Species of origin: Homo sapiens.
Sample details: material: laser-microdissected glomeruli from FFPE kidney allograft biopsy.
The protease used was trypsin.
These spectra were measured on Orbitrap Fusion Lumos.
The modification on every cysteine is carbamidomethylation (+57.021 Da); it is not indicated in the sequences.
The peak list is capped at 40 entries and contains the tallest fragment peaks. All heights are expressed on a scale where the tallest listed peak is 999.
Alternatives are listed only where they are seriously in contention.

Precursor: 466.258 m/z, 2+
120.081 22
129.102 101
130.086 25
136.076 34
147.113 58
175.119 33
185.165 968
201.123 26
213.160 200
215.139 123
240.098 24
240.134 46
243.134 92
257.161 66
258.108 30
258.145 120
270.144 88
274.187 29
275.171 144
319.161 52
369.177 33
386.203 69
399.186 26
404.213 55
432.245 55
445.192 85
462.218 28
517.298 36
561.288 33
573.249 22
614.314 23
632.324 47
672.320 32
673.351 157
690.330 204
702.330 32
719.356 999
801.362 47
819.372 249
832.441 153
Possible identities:
1. VISS[Formyl]IEQK (prob. 0.65)
2. VLSS[Formyl]IEQK (prob. 0.20)
I/L variants: identical fragment masses.
Peak labels, assuming the first: 719.356 is y6, 185.165 is a2, 213.160 is b2, 832.441 is y7, 275.171 is y2, 215.139 is internal IE-28, 258.145 is y2-17, 129.102 is y1-18, 243.134 is internal IE, 445.192 is internal SS[Formyl]IE, 386.203 is y3-18, 257.161 is y2-18, 147.113 is y1, 404.213 is y3, 632.324 is y5, 517.298 is y4, 702.330 is y6-17, 258.108 is internal EQ, 201.123 is internal IS, 130.086 is y1-17, 240.098 is internal EQ-18, 614.314 is y5-18